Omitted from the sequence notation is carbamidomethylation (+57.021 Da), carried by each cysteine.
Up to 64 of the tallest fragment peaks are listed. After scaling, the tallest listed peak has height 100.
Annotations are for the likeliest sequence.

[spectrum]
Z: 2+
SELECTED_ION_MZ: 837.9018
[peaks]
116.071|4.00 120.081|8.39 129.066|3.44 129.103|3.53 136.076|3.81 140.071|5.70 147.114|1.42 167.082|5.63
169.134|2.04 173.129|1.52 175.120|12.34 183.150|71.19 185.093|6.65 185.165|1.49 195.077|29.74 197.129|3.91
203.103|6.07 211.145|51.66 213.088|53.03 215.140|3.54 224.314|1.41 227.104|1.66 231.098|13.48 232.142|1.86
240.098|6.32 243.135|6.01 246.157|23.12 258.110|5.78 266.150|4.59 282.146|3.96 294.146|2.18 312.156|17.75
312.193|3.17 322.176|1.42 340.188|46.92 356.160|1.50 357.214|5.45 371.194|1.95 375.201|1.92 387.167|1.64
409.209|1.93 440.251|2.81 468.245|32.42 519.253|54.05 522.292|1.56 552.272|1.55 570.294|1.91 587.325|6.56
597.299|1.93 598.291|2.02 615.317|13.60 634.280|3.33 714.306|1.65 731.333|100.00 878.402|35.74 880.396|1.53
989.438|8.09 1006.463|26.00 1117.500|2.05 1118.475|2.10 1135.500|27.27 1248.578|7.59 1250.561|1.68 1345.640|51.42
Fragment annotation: 731.333 is y7, 183.150 is int(PL-CO), 519.253 is y5, 213.088 is b2-H2O, 211.145 is int(PL), 1345.640 is y12, 340.188 is int(PLE), 878.402 is y8, 468.245 is int(PLEQ), 1135.500 is y10, 1006.463 is y9, 246.157 is y2, 312.156 is b3-H2O, 615.317 is int(PLEQF), 231.098 is b2, 175.120 is y1, 120.081 is imm F, 989.438 is y9-NH3, 1248.578 is y11, 240.098 is int(EQ-H2O), 203.103 is a2, 243.135 is int(LE), 258.110 is int(EQ), 197.129 is int(VP), 215.140 is int(LE-CO), 634.280 is y6, 1118.475 is y10-NH3, 1117.500 is y10-H2O, 169.134 is int(VP-CO), 371.194 is int(LEQ), 409.209 is b4-H2O, 375.201 is y3, 714.306 is y7-NH3, 522.292 is b5-H2O, 322.176 is int(PLE-H2O)
Suggested sequence: ETVPLEQFPDGSEAR - almost certain, 99%
Modifications: none
Molecular formula: C72H111N19O27
Theoretical neutral mass: 1673.7897 Da
Error: -0.4 ppm
Backbone bonds with an ion: 12 of 14
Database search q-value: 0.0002
Order taken from the database: E1-T2, G11-S12

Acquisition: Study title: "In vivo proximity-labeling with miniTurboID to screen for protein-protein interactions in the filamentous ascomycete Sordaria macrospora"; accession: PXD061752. Sample origin: Sordaria macrospora. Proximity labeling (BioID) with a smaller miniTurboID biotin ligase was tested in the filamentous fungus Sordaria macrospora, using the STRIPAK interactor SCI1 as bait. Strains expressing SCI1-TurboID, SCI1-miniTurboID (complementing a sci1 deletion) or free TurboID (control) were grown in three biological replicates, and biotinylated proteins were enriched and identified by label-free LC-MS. Sample details: material: mycelium, biotin affinity-enriched proteins; medium: Biomalt maize medium. Enzyme used for proteolysis: trypsin. Instrument | Q Exactive HF. Fragment m/z values are singly charged equivalents where a charge could be assigned, and as recorded otherwise.